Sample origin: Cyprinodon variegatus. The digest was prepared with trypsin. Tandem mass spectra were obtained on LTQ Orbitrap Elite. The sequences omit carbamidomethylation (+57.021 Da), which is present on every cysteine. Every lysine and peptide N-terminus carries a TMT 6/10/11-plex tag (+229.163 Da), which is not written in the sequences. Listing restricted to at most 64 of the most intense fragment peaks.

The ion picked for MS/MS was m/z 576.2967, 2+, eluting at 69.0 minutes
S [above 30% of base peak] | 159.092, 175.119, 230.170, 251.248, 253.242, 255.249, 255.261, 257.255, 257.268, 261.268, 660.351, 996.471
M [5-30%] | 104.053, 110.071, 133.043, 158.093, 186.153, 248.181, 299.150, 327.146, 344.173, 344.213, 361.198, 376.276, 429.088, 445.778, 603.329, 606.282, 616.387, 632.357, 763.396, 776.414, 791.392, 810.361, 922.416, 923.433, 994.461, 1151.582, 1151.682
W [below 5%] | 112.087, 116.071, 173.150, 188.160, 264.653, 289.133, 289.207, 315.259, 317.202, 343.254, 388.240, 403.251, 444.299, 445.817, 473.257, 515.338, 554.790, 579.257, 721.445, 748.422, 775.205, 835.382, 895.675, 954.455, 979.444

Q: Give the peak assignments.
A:
175.12 → y1
361.20 → y2
606.28 → y5
835.38 → y8
317.20 → b1
388.24 → b2
603.33 → b5
660.35 → b6
791.39 → b7
158.09 → y1-NH3
344.17 → y2-NH3
289.21 → a1
632.36 → a6
763.40 → a7
1151.58 → precursor
104.05 → imm. M
112.09 → imm. R-NH3
159.09 → imm. W
230.17 → tag ion

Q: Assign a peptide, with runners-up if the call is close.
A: SAGTGGMWR
Certainty: 99%
Could also be: none close